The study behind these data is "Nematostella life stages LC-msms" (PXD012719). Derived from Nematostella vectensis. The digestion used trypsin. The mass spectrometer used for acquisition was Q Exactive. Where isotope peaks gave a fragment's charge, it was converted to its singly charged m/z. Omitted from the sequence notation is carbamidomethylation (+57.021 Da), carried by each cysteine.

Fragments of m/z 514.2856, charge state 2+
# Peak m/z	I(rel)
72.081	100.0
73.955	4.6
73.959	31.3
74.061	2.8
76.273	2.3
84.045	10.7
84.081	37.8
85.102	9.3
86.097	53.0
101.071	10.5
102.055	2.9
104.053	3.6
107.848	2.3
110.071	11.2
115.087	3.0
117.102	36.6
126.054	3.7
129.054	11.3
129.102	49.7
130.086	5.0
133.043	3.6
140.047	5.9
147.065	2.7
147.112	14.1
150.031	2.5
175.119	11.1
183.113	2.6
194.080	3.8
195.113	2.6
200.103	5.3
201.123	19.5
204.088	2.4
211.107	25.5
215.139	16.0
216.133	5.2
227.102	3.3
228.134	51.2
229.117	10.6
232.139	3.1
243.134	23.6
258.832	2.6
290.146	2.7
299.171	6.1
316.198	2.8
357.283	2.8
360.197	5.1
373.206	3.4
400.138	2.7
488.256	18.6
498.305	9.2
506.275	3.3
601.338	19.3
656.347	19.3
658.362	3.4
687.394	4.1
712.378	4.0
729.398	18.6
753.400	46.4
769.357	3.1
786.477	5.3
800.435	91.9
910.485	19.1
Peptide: VQAQLQQGR (0.99)
Monoisotopic mass: 1026.5570 Da | Explained intensity: 48% | Bond coverage: 7 of 8 | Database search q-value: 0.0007 | Protein match: Prefoldin subunit 5 (NEMVEDRAFT_v1g162962, A7RUT5) | Location: 142-150 | Observed mass: 1026.557 Da
Labelled peaks: 175.119 -> y1 | 232.139 -> y2 | 360.197 -> y3 | 488.256 -> y4 | 601.338 -> y5 | 729.398 -> y6 | 800.435 -> y7 | 228.134 -> b2 | 299.171 -> b3 | 712.378 -> y6-NH3 | 211.107 -> b2-NH3 | 200.103 -> internal-QA | 72.081 -> immonium V | 84.045 -> immonium Q-NH3 | 86.097 -> immonium L/I | 101.071 -> immonium Q